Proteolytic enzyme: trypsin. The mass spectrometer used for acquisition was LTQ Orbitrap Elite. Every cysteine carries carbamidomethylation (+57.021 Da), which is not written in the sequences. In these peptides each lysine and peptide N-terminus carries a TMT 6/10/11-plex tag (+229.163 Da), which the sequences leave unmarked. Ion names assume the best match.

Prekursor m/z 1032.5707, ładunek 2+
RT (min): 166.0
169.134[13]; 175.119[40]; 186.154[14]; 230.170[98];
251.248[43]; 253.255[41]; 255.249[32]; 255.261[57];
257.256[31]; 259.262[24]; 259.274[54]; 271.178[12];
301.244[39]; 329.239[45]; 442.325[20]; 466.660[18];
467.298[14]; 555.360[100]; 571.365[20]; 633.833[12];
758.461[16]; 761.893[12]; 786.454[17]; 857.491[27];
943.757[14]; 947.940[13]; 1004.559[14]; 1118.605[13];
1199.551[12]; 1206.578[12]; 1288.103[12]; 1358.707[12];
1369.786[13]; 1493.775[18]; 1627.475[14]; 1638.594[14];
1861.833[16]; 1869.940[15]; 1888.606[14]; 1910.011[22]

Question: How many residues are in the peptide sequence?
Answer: Its length is 16 residues.

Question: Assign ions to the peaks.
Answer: [(175.119, "y1"), (555.360, "y5"), (1493.775, "y13"), (329.239, "b1"), (442.325, "b2"), (571.365, "b3"), (786.454, "b5"), (857.491, "b6"), (1004.559, "b7"), (1118.605, "b8"), (271.178, "y2-NH3"), (467.298, "y4-NH3"), (301.244, "a1"), (758.461, "a5"), (230.170, "cleaved tag")]

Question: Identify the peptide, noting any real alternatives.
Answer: VIESQAFNYLDAPVLR
Confidence in the match: very strong, 99%

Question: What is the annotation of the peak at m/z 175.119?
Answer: Ion: y1. m/z: 175.119. Corresponds to the last residue (R), charge 1+.

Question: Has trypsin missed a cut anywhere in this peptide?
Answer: No.

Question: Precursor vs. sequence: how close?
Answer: Calc. m/z 1032.5700, error +0.7 ppm.